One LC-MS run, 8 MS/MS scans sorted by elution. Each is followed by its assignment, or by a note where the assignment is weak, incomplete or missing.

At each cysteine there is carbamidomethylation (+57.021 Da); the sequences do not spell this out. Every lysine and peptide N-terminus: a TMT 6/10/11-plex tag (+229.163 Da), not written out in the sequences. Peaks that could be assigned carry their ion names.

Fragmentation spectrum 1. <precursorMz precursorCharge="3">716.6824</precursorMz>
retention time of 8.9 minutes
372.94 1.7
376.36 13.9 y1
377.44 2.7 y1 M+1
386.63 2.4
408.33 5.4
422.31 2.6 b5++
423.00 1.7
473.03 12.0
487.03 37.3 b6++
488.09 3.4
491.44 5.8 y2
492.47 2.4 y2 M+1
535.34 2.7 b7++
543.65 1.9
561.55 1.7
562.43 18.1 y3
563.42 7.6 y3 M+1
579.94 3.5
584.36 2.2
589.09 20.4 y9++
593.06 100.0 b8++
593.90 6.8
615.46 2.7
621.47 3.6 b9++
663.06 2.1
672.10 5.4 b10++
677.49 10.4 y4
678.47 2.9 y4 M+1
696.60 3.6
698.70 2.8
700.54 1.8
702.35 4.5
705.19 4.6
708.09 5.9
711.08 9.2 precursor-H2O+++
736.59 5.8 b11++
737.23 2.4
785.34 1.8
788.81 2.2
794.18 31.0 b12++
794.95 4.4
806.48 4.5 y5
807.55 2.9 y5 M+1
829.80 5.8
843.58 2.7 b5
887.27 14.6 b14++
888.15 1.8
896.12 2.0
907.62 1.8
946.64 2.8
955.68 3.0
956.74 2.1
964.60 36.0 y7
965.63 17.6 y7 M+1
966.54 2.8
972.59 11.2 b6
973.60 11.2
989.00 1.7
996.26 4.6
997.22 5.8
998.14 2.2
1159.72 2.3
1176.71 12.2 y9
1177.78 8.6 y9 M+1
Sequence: REEQAEPDGTEDADK 99%
Formula: C82[13C]8H144N22[15N]2O36; Monoisotopic mass: 2147.0384 Da; Error: -6.1 ppm; Bond coverage: 10 of 14

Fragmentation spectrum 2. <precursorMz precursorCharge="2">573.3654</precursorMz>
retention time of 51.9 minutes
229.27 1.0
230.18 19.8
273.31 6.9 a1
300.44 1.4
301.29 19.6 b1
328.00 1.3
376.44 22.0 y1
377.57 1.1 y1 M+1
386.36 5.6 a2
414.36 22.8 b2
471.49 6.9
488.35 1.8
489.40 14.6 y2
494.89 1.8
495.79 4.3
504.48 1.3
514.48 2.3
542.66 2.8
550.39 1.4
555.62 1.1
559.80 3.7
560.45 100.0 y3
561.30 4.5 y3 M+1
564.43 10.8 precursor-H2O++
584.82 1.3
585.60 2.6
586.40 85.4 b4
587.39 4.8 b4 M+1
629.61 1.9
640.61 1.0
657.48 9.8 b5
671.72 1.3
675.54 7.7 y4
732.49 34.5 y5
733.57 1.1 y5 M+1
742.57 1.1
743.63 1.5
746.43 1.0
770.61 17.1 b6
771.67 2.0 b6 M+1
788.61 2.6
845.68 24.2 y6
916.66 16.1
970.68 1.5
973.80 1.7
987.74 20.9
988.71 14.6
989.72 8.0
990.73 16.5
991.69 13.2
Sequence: AIGN[+0.9840]ALK 99%
Formula: C46[13C]8H94N10[15N]2O14; Monoisotopic mass: 1144.7222 Da; Error: -5.2 ppm; Bond coverage: 6 of 6

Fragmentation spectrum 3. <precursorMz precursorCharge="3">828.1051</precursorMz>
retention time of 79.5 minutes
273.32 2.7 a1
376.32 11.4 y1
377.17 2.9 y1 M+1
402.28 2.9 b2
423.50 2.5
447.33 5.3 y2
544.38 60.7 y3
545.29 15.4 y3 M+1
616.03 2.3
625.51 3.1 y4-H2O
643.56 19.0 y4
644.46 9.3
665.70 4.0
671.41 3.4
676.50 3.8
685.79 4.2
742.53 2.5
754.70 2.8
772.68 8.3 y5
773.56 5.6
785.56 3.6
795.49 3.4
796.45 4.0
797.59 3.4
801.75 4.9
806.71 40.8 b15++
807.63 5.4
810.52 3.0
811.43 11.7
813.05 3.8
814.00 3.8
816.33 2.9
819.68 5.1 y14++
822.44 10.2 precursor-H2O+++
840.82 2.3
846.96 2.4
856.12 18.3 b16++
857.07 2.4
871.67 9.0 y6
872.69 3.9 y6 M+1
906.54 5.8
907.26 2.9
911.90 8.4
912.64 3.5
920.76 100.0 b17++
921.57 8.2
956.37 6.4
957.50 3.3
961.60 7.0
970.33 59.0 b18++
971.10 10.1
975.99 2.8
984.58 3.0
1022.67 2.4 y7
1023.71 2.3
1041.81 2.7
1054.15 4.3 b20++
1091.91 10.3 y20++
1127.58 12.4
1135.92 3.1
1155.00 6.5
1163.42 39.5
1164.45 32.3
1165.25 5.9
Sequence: ATNQGGSVSGTASLEVEVPAK with a sodium ion in place of a proton (+21.982 Da); the site is not settled 90%

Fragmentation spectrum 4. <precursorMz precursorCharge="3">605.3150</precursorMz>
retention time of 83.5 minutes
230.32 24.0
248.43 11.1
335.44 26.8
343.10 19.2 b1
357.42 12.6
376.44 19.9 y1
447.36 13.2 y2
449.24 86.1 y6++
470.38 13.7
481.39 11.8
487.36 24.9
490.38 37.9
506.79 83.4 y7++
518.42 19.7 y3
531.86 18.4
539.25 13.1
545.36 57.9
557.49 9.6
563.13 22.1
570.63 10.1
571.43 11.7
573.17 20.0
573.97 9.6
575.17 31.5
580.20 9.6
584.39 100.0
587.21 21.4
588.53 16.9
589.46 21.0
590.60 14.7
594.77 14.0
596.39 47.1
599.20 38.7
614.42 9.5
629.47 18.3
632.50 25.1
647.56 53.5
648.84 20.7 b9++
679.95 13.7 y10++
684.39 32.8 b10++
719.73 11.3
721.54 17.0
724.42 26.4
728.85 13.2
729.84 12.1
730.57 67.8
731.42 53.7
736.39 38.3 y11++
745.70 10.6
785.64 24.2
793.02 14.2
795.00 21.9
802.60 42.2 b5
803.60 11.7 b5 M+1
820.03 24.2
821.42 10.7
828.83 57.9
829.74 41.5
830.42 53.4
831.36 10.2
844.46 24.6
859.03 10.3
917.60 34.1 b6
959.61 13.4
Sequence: ILACDDLDEAAK and a sodium ion in place of a proton (+21.982 Da), position not fixed by the fragments 90%

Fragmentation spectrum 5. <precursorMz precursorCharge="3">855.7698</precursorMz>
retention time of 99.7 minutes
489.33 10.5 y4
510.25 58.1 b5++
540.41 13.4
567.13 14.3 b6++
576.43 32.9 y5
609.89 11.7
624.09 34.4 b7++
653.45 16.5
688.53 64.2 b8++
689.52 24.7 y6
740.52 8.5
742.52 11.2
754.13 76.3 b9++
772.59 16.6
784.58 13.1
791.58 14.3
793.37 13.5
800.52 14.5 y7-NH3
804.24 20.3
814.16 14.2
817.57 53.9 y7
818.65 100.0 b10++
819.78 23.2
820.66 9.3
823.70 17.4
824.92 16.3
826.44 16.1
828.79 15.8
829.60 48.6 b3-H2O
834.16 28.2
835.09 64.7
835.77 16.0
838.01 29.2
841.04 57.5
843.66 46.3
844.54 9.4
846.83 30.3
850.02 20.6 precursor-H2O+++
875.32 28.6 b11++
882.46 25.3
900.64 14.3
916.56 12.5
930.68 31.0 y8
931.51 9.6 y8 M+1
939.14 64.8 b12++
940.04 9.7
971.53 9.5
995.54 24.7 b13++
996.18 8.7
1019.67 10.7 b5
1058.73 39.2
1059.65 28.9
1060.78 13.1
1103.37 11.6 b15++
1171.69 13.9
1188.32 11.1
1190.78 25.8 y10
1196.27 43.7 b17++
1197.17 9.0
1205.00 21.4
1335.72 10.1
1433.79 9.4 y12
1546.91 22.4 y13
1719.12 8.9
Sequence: KMEGDLNEMEIQLSQAN[+0.9840]R 85%; KMEGDLNEMEIQLSQ[+0.9840]ANR 15%
Localization is not certain.
Formula: C101[13C]8H183N27[15N]2O37S2; Monoisotopic mass: 2564.2980 Da; Error: -4.1 ppm; Bond coverage: 12 of 17

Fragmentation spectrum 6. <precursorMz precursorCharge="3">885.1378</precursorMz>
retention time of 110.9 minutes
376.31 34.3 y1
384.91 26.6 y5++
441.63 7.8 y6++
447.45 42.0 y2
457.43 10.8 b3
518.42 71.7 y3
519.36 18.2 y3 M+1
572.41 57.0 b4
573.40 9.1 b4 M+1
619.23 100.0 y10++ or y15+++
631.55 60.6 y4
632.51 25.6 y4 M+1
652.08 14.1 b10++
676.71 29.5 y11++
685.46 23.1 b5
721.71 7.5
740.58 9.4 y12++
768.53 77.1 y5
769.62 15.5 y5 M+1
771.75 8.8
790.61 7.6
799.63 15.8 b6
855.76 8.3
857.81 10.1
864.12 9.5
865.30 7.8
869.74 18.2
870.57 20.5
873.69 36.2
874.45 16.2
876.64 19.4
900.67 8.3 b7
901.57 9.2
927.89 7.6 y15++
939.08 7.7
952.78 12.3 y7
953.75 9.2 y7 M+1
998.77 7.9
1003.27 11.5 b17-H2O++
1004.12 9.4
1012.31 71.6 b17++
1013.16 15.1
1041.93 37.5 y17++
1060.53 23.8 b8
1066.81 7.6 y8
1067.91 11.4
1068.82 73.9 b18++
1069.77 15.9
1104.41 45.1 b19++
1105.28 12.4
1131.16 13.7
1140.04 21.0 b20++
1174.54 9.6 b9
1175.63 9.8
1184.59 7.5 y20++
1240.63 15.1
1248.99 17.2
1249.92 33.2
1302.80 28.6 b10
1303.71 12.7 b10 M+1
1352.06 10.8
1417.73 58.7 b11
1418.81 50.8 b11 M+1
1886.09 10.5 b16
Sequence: GGIDINTCNQN[+0.9840]GLNALHLAAK 85%; GGIDINTCNQNGLN[+0.9840]ALHLAAK 5%
Localization is not certain.
Formula: C107[13C]8H191N31[15N]2O36S; Monoisotopic mass: 2652.4059 Da; Error: -5.4 ppm; Bond coverage: 18 of 20

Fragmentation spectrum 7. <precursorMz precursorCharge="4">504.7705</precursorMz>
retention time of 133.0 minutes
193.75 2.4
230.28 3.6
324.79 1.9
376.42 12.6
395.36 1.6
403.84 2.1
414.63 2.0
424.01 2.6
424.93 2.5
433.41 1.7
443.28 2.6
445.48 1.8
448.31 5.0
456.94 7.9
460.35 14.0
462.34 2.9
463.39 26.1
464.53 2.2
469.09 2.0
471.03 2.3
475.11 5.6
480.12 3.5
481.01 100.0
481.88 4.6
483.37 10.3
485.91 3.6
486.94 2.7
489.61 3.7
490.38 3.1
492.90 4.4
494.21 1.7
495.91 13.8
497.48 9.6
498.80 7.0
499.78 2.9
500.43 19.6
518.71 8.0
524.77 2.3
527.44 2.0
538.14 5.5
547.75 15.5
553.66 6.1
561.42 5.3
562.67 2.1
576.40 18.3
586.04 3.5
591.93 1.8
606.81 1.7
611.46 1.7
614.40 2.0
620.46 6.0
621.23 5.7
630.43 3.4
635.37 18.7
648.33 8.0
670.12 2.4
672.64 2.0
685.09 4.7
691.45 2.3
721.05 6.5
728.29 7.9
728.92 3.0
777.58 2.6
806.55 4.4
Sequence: unassigned

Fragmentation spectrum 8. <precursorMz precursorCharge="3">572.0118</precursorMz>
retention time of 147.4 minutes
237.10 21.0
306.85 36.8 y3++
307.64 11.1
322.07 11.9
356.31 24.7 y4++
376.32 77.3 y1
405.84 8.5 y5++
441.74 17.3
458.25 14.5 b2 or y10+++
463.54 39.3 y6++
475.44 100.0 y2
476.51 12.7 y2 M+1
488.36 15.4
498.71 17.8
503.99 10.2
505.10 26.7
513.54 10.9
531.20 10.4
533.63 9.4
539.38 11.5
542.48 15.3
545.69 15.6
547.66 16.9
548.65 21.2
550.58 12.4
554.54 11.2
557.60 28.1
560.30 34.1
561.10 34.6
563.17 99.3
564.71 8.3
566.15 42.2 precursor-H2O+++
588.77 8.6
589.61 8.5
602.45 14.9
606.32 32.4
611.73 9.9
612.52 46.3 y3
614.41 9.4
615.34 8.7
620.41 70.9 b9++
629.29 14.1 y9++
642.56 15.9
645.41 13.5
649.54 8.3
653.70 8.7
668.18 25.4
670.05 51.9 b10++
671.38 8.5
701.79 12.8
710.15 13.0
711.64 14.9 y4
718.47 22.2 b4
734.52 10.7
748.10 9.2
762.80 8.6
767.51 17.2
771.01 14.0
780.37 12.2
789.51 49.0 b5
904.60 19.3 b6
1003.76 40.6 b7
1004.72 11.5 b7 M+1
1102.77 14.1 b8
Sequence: LDLFAN[+0.9840]VVHVK 99%
Formula: C75[13C]8H134N16[15N]2O20; Monoisotopic mass: 1713.0231 Da; Error: -5.5 ppm; Bond coverage: 8 of 10

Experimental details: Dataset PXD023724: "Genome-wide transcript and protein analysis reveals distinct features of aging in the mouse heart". The origin of the sample is Mus musculus. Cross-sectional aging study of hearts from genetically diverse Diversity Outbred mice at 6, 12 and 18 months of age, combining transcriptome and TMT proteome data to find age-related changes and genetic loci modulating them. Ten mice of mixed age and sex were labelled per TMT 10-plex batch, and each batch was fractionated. Whole hearts lysed in SDS buffer, reduced/alkylated, methanol/chloroform precipitated, Lys-C/trypsin digested, TMT 10-plex labelled, basic reversed-phase fractionated into 24 fractions, LC-MS/MS on Orbitrap Fusion. Sample conditions: strain: Diversity Outbred; material: heart; mixed in run: 10 mice of ages 6, 12 and 18 months, both sexes. Digested with trypsin. Measured on Orbitrap Fusion (CID). The fragment scans are low resolution (about ±0.5 m/z).